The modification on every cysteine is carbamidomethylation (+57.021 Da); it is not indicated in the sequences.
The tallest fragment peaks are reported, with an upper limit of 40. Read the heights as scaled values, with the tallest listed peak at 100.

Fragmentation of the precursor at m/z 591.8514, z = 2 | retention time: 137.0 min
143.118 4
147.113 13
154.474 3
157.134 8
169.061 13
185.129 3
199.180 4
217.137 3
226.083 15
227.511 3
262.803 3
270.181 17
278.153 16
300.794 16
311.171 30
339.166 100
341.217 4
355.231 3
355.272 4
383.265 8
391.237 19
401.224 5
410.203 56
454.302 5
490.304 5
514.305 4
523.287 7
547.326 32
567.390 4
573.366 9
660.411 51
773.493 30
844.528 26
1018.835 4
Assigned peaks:
y1: 147.113
y2: 278.153
y3: 391.237
y4: 490.304
y5: 547.326
y6: 660.411
y7: 773.493
y8: 844.528
b2: 169.061
b3: 226.083
b4: 339.166
b5: 410.203
b6: 523.287
a4: 311.171
int LA-CO: 157.134
int LA: 185.129
int IGV: 270.181
int GLAI: 355.231
int IIGV: 383.265
int GVLM: 401.224
Proposed peptides: {"AD[Dehydrated]GLAIIGVLMK": "90%"}
Modified residues: dehydration on D2
Formula: C54H95N13O14S
Monoisotopic mass: 1181.6842 Da
Precursor error: +3.4 ppm
Explained intensity: 87%
Bond coverage: 10 of 11
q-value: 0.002
Protein's organism: Rattus norvegicus
Observed mass: 1181.688 Da

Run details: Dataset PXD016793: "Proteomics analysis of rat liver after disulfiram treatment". The material is from Rattus norvegicus. Experimental condition: strain: Sprague-Dawley; material: liver; treatment: disulfiram; dose: 100 mg/kg body weight; medium: standard diet; time: 12 weeks. Peptides were generated by digestion with trypsin. Note that the data were acquired on Q Exactive with HCD fragmentation.